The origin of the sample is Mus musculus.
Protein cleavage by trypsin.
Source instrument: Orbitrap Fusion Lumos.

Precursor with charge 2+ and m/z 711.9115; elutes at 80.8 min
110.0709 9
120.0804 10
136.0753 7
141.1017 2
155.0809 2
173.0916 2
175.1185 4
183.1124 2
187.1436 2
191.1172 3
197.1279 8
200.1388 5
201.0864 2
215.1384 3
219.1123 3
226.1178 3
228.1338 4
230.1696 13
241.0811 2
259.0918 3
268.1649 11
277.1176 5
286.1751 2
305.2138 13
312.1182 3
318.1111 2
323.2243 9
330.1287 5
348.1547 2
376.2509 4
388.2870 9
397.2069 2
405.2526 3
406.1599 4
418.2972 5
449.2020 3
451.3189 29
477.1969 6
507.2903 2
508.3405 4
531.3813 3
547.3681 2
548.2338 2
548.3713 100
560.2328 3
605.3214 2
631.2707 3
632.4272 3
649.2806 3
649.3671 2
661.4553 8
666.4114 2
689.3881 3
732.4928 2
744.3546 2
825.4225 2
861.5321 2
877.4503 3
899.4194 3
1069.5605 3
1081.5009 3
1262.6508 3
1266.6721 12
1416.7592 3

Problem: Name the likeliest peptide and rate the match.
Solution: LTAFEEAIPK(+304.21)
ID confidence: 99%

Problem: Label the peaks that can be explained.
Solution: 120.0804 immonium F, 155.0809 internal TA-18, 173.0916 internal TA, 187.1436 a2, 191.1172 internal AF-28, 197.1279 b2-18, 201.0864 internal EA, 215.1384 b2, 219.1123 internal AF, 241.0811 internal EE-18, 259.0918 internal EE, 268.1649 b3-18, 277.1176 internal FE, 286.1751 b3, 305.2138 whole tag, 312.1182 internal EEA-18, 330.1287 internal EEA, 348.1547 internal AFE, 406.1599 internal FEE, 449.2020 internal TAFE, 451.3189 y1, 477.1969 internal AFEE, 548.3713 y2, 661.4553 y3, 732.4928 y4, 744.3546 b7-18, 861.5321 y5

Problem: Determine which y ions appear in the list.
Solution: y1, y2, y3, y4 and y5.

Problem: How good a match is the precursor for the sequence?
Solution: Theory gives m/z 711.9118; the error is then -0.4 ppm.